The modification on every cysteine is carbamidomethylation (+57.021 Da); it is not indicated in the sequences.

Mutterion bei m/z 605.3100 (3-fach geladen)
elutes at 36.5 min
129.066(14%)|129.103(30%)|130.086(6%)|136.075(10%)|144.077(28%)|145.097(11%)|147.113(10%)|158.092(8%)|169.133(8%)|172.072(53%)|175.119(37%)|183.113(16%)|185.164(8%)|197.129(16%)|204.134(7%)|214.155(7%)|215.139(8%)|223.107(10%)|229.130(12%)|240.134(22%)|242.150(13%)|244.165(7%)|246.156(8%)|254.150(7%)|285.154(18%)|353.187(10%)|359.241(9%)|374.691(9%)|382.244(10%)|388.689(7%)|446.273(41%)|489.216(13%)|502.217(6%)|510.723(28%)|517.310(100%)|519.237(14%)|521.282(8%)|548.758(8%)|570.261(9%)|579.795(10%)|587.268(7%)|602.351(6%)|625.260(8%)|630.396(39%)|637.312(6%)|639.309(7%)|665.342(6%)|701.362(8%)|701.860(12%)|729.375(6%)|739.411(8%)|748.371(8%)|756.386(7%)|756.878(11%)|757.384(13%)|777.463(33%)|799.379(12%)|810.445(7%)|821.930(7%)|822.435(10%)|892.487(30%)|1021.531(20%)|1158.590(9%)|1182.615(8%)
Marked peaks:
175.119	y_1
246.156	y_2
359.241	y_3
446.273	y_4
517.310	y_5
630.396	y_6
777.463	y_7
892.487	y_8
1021.531	y_9
1158.590	y_10
579.795	y_10(2+)
637.312	y_11(2+)
701.362	y_12(2+)
821.930	y_14(2+)
172.072	b_1
285.154	b_2
519.237	b_8(2+)
158.092	y_1-17
229.130	y_2-17
756.386	y_13-18(2+)
756.878	y_13-17(2+)
639.309	b_5-17
388.689	b_6-17(2+)
510.723	b_8-17(2+)
144.077	a_1
214.155	int. LQ-28
242.150	int. LQ
701.860	y_12(2+) isotope
757.384	y_13-17(2+) isotope
822.435	y_14(2+) isotope
Ranking:
1) [Carbamyl]-QLQKDHEDFLASLAR (99%)
Mods: carbamylation on the N-terminus
Calculated mass: 1812.9119 Da
Precursor error: -2.0 ppm
Matched intensity: 64%
Backbone bonds with an ion: 14 of 14
Source protein: Spectrin alpha chain, erythrocytic 1 (SPTA1, P02549)
Organism: Homo sapiens
Precursor neutral mass: 1812.908 Da
Residues whose order the peaks leave open: none

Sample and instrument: Species: Homo sapiens. Proteins were digested with trypsin. Fragmentation by HCD.